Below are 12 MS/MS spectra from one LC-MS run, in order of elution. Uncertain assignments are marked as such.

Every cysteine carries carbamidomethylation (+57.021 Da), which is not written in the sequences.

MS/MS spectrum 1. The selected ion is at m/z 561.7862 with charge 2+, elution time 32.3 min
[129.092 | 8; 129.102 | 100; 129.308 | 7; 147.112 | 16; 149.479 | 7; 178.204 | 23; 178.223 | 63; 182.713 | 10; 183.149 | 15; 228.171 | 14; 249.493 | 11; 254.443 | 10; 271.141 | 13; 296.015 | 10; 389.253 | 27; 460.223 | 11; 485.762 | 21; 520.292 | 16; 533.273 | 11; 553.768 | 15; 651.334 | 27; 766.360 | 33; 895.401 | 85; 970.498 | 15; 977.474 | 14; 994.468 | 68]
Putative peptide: KVEDMMK(gg)K
Assignment confidence: high, 98%
Elemental formula: C46H83N13O15S2 | Backbone bonds with an ion: 7 of 7
Peak annotations:
129.102,y1-H2O
147.112,y1
228.171,b2
389.253,y2
520.292,y3
651.334,y4
766.360,y5
895.401,y6
994.468,y7

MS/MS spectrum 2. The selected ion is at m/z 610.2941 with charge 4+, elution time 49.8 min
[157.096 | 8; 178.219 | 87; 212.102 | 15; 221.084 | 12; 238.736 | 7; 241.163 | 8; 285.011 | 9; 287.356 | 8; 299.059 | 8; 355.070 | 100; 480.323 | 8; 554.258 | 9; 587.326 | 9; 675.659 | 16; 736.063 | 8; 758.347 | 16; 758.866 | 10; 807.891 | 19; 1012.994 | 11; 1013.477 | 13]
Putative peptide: ASAPSPNAQVACDHCLK(gg)EAAVK
Assignment confidence: low, 45%
Runners-up: ASAPSPNAQVACDHCLKEAAVK(gg), very low, 15%
Peak annotations, taking the likeliest candidate:
212.102,b3-H2O
675.659,y17+++
758.347,y12++
807.891,y13++
1012.994,y17++

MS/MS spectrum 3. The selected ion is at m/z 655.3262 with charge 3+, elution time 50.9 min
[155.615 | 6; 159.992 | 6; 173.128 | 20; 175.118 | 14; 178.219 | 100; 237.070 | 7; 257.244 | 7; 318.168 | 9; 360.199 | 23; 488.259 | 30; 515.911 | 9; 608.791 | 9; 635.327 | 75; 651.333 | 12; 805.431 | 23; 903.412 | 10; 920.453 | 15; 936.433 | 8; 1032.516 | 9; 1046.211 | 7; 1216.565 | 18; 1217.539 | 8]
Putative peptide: TVK(gg)HFSTEDGIFQGQR
Assignment confidence: fairly high, 90%
Elemental formula: C85H130N26O28 | Backbone bonds with an ion: 7 of 15
Peak annotations:
173.128,a2
175.118,y1
318.168,y5++
360.199,y3
488.259,y4
608.791,b10++
635.327,y5
805.431,y7
920.453,y8
1216.565,b10

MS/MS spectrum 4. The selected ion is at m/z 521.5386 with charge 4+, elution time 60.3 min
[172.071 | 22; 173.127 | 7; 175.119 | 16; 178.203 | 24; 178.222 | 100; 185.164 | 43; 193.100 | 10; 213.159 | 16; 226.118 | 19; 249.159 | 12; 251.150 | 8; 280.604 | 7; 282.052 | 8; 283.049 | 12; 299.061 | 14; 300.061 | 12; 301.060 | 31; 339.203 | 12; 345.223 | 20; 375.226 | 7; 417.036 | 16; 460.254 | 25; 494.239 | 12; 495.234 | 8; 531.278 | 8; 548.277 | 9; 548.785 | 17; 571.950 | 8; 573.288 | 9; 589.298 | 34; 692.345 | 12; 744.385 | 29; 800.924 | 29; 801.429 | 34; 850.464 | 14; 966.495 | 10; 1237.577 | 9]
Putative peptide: GNVLVLSQHK(gg)FASNVVEK
Assignment confidence: medium, 75%
Runners-up: GNVLVLSQHKFASNVVEK(gg), very low, 15%
Peak annotations, taking the likeliest candidate:
172.071,b2
375.226,y3
692.345,y11-NH3++
744.385,y12++
800.924,y13++
801.429,y13++ iso1
850.464,y14++

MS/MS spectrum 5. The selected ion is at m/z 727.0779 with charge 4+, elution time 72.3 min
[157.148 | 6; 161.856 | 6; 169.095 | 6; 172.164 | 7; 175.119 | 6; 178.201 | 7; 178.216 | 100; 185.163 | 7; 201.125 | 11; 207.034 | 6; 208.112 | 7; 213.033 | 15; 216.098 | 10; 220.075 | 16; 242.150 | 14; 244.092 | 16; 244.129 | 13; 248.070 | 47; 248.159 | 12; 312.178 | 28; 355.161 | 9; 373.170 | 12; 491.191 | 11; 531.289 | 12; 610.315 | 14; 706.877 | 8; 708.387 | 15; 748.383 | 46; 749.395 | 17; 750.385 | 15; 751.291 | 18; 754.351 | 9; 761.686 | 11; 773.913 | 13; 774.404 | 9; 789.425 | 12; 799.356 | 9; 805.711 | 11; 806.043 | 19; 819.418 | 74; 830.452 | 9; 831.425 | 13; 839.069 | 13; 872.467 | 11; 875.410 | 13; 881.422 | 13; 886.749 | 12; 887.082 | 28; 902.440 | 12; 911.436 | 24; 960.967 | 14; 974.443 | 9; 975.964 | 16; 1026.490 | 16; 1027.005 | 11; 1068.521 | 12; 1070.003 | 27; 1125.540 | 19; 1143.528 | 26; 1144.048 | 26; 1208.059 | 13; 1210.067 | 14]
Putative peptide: SCSGVEFSTSGHAYTDTGK(gg)ASGNLETK
Assignment confidence: fairly high, 90%
Elemental formula: C119H185N35O48S | Backbone bonds with an ion: 11 of 26
Peak annotations:
216.098,ASG internal
220.075,a2
244.129,SGV internal
248.070,b2
248.159,y2
373.170,SGVE internal
491.191,b5
531.289,y9++
610.315,y11++
748.383,y7
805.711,y22+++
806.043,y22+++ iso1
819.418,y8
886.749,y25+++
887.082,y25+++ iso1
975.964,y18++
1026.490,y19++
1070.003,y20++
1143.528,y21++
1208.059,y22++

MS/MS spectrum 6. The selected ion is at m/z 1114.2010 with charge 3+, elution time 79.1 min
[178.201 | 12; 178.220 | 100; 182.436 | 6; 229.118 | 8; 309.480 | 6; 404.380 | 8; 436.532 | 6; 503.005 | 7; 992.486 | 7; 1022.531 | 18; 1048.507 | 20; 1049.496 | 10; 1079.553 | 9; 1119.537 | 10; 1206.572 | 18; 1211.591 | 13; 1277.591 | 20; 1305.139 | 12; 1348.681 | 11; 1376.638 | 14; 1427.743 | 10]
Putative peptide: VEVCGTSWTYNPAAVSK(gg)VASAGSAISNASGER
Assignment confidence: fairly high, 90%
Elemental formula: C140H222N42O51S | Backbone bonds with an ion: 8 of 31
Peak annotations:
229.118,b2
1022.531,y21++
1048.507,y11
1079.553,y22++
1119.537,y12
1206.572,y13
1211.591,y24++
1277.591,y14

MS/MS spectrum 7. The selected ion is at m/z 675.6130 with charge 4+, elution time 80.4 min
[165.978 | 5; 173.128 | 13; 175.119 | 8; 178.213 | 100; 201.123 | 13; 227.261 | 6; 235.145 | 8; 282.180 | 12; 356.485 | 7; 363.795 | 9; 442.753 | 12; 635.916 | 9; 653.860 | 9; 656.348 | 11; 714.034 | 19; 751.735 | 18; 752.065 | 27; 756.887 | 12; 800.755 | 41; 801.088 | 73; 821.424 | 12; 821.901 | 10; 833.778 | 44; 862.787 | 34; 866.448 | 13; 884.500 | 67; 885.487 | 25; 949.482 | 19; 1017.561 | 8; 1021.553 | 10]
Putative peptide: LSVFLK(gg)KQEESQFHPLEWLAR
Assignment confidence: fairly high, 85%
Runners-up: LSVFLKK(gg)QEESQFHPLEWLAR, very low, 10%
Elemental formula: C125H191N33O34 | Backbone bonds with an ion: 10 of 20
Peak annotations, taking the likeliest candidate:
173.128,a2
175.119,y1
201.123,b2
282.180,b3-H2O
442.753,y7++
656.348,y5-H2O
714.034,y16+++
751.735,y17+++
752.065,y17+++ iso1
756.887,y12++
800.755,y18+++
801.088,y18+++ iso1
833.778,y19+++
862.787,y20+++
884.500,y7
949.482,y15++
1021.553,y8

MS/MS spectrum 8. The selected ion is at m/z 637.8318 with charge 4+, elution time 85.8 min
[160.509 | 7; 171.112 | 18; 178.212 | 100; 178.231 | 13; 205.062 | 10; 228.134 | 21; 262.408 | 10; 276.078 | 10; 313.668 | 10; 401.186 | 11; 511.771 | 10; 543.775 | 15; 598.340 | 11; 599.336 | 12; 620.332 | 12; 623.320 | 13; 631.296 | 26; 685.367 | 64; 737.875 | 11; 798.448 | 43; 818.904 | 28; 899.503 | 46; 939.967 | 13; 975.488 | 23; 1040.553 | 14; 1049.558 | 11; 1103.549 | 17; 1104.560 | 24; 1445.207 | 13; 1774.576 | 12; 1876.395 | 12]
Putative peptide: LGVDTIAK(gg)YLDNIHLHPEEEK
Assignment confidence: fairly high, 90%
Elemental formula: C113H178N30O37 | Backbone bonds with an ion: 6 of 20
Peak annotations:
171.112,b2
599.336,b6
623.320,y10++
631.296,y5
818.904,y13++
939.967,y14++
975.488,y15++
Apparently also in the isolation window: GLGM(ox)TLSYLFR (2+), giving b3 228.134, y5 685.367, y6 798.448, y7 899.503, y9 1103.549

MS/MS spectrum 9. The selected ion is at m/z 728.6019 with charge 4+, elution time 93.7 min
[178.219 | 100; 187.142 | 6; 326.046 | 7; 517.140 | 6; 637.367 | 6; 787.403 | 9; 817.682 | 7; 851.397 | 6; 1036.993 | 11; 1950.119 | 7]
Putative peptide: FSYKSITTDDWK(gg)DFLYSYFKDK
Assignment confidence: very low, 30%
Runners-up: FSYK(gg)SITTDDWKDFLYSYFKDK, very low, 30%
Peak annotations, taking the likeliest candidate:
787.403,y6
851.397,b13++

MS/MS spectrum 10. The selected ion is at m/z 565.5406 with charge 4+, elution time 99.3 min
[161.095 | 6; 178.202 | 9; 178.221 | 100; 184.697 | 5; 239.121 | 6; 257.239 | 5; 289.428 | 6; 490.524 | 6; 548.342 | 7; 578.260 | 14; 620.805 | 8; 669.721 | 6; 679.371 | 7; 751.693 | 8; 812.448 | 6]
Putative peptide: WFHEHSAM(ox)LLAQLNAFLSK
Assignment confidence: low, 60%
Peak annotations:
578.260,b9++
679.371,y6

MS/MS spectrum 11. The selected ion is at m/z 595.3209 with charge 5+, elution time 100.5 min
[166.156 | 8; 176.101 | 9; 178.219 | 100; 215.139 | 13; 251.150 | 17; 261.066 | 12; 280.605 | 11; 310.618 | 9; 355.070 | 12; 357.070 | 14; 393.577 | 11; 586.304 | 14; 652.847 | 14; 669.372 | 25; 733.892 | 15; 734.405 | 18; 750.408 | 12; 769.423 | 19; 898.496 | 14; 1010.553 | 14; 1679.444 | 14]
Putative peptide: LHQDLK(gg)SGEVTLAEIDVIFKDFVNK
Assignment confidence: fairly high, 90%
Elemental formula: C134H214N34O42 | Backbone bonds with an ion: 6 of 24
Peak annotations:
251.150,b2
669.372,y11++
733.892,y12++
750.408,y6
769.423,y13++
1010.553,y8

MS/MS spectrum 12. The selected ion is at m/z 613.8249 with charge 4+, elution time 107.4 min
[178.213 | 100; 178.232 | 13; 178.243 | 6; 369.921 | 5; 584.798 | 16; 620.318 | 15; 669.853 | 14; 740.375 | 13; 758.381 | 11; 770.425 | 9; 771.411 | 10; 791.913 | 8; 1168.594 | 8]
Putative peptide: HSILYGSLGSVVAGFGHFLFTSR
Assignment confidence: low, 60%
Peak annotations:
584.798,y10++
620.318,y11++
669.853,y12++
740.375,b7-H2O
758.381,b7
770.425,y6
1168.594,y10

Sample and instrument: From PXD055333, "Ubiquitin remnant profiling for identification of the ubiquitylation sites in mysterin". The biological material was derived from Homo sapiens. Protease for the digest: trypsin. Instrument: Orbitrap Fusion Lumos, HCD.